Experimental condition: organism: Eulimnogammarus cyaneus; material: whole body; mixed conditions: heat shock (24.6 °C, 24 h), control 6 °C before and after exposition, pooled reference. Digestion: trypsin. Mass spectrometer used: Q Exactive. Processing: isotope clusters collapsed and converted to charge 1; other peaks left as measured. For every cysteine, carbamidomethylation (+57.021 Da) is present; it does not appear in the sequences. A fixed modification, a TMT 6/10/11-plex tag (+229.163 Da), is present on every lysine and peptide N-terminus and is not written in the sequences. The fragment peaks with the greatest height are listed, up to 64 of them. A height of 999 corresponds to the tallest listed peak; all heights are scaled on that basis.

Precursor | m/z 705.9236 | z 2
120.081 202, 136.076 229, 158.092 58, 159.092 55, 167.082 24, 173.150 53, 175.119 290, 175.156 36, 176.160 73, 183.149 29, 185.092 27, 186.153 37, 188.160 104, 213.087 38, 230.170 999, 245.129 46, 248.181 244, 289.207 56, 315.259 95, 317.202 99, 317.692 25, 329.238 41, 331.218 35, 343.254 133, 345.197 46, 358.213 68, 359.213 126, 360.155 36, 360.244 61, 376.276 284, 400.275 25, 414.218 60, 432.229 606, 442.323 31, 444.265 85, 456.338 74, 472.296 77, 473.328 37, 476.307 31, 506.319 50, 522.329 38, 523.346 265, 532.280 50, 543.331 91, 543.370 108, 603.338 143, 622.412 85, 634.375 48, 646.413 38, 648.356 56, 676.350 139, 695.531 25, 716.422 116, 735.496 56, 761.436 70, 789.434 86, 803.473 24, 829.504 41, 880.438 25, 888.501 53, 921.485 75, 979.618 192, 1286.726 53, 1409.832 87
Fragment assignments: y1 +K (376.276), y2 +F (523.346), y3 +V (622.412), y4 +L (735.496), y6 +PF (979.618), b1 +S (317.202), b2 +D (432.229), b4 +PF (676.350), b5 +L (789.434), b6 +V (888.501), y2-NH3 (506.319), b2-H2O (414.218), a1 (289.207), a4 (648.356), a5 (761.436), PFL internal (358.213), DPF internal (360.155), F immonium (120.081), cleaved tag (230.170)
Assignment: SDPFLVFK
Reliability: 99%
Modified residues: only the fixed ones | Chemical formula: C63[13C]8H109N11[15N]2O16 | Mass error: +0.2 ppm | Explained intensity: 52% | Backbone bonds with an ion: 6 of 7 | Measured neutral mass: 1409.833 Da